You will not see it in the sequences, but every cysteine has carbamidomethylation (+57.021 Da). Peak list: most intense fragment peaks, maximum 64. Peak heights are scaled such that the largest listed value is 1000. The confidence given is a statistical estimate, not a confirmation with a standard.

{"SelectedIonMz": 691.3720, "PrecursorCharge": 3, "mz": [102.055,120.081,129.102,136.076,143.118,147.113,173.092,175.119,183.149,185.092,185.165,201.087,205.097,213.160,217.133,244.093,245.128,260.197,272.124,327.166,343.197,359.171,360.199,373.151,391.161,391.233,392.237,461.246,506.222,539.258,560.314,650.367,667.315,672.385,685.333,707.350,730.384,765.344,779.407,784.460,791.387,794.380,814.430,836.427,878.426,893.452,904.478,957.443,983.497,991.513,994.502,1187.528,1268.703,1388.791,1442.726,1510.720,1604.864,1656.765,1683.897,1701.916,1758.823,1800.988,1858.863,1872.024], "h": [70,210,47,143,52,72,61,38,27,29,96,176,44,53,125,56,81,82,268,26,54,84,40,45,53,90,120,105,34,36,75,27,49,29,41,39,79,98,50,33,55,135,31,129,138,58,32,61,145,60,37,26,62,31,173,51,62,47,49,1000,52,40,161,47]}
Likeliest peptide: AEAVPSEFSTIRPGLAADLK (probable)
Modified residues: none; Elemental formula: C92H150N24O30; Monoisotopic mass: 2071.0950 Da; Share of listed intensity explained: 44%; Backbone bonds with an ion: 9 of 19; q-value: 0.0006; Order not fixed by the main ion series: A1-E2, S6-E7, F8-R12, P13-G14, L15-D18
Assigned peaks: 102.055 immonium E | 120.081 immonium F | 129.102 y1-H2O | 147.113 y1 | 173.092 a2 | 185.092 int PS | 201.087 b2 | 260.197 y2 | 272.124 b3 | 784.460 y8 | 1388.791 y13 | 1442.726 b14 | 1604.864 y15 | 1683.897 y16-H2O | 1701.916 y16 | 1800.988 y17 | 1872.024 y18

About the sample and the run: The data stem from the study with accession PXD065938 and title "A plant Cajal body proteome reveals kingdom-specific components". organism=Nicotiana benthamiana. Sample conditions: material: leaf nuclear fractions and isolated Cajal bodies; extract: fluorescence-activated sorted nuclei and particles, crosslink reversed; method: label-free, Orbitrap Exploris 480, top20 HCD; pooled peak list. Digestion protease: trypsin. Processing: isotope clusters collapsed and converted to charge 1; other peaks left as measured.